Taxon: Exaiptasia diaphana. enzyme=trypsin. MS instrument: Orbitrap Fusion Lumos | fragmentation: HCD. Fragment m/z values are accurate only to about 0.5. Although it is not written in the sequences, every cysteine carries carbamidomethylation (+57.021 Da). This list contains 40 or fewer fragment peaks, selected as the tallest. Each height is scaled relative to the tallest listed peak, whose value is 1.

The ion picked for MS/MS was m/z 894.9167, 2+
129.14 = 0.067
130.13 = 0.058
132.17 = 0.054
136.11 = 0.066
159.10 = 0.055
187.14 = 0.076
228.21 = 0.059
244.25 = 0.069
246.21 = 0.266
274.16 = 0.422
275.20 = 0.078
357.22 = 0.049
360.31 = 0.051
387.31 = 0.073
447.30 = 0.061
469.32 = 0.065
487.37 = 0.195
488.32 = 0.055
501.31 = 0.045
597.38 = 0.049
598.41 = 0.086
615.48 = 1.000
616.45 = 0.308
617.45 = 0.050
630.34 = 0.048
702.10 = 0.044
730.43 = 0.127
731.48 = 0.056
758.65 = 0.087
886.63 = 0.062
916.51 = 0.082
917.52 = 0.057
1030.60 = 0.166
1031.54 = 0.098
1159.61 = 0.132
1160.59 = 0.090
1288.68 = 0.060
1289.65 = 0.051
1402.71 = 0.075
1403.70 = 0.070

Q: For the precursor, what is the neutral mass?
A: The neutral mass is 1787.819 Da, from (m/z − 1.00728) × 2.

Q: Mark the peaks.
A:
- y6, 615.48
- b2, 274.16
- y6 isotope, 616.45
- a2, 246.21
- y9, 1030.60
- y10, 1159.61
- y7, 730.43
- y9 isotope, 1031.54
- y10 isotope, 1160.59
- y13++, 758.65
- y6-NH3, 598.41
- y8, 916.51
- y12, 1402.71
- b3, 387.31
- y12 isotope, 1403.70
- y1-H2O, 129.14
- y4, 447.30
- y11, 1288.68
- y8 isotope, 917.52
- imm(W), 159.10
- y11 isotope, 1289.65
- y3, 360.31
- y6-H2O, 597.38
- b5, 630.34
- y12++, 702.10

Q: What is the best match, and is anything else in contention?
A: SWLNEENWDPASGRK (99%)

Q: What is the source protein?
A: phosphoenolpyruvate carboxykinase (GTP) (A0A913X244), residues 406 to 420; it is shared, with other genes numbering 1.

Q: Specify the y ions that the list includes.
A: y3, y4, y6, y7, y8, y9, y10, y11, y12 and y13.

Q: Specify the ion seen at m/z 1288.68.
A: The identity of the m/z 1288.68 peak is y11: the last 11 residues (EENWDPASGRK), charge 1+.